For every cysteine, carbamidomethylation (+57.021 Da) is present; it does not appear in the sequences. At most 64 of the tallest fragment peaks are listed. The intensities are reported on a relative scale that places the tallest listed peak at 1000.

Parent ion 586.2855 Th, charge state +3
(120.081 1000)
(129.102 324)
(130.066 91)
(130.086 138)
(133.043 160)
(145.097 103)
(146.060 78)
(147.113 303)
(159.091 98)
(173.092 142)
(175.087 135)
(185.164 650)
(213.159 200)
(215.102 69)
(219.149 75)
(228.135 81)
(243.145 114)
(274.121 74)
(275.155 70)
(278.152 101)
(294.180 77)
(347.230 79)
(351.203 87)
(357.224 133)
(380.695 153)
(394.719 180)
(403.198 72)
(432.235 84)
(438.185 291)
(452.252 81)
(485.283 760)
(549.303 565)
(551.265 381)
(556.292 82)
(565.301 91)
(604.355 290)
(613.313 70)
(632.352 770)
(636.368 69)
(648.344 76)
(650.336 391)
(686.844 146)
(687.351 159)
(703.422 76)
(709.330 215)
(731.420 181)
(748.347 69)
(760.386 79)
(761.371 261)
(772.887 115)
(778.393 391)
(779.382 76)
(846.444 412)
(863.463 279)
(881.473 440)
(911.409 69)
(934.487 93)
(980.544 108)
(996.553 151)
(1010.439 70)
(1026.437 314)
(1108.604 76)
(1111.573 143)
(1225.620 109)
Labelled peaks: 147.113: y1 | 294.180: y2 | 351.203: y3 | 452.252: y4 | 549.303: y5 | 275.155: y5^2 | 709.330: y6 | 911.409: y7 | 1026.437: y8 | 357.224: b3 | 485.283: b4 | 243.145: b4^2 | 632.352: b5 | 731.420: b6 | 846.444: b7 | 129.102: y1-H2O | 130.086: y1-NH3 | 748.347: y12-H2O^2 | 604.355: a5 | 703.422: a6 | 215.102: int(VD) | 403.198: int(PTGF) | 120.081: F immonium | 133.043: C(cam) immonium | 159.091: W immonium
Proposed peptide: RSIQFVDW[Oxidation]CPTGFK 90%
Formula: C80H117N21O22S | Calculated mass: 1755.8403 Da | Matched intensity: 50% | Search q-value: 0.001

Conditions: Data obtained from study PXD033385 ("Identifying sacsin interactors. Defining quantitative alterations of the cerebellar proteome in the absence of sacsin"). The study covers Homo sapiens and Mus musculus. Protease: trypsin. Spectra were acquired by HCD fragmentation.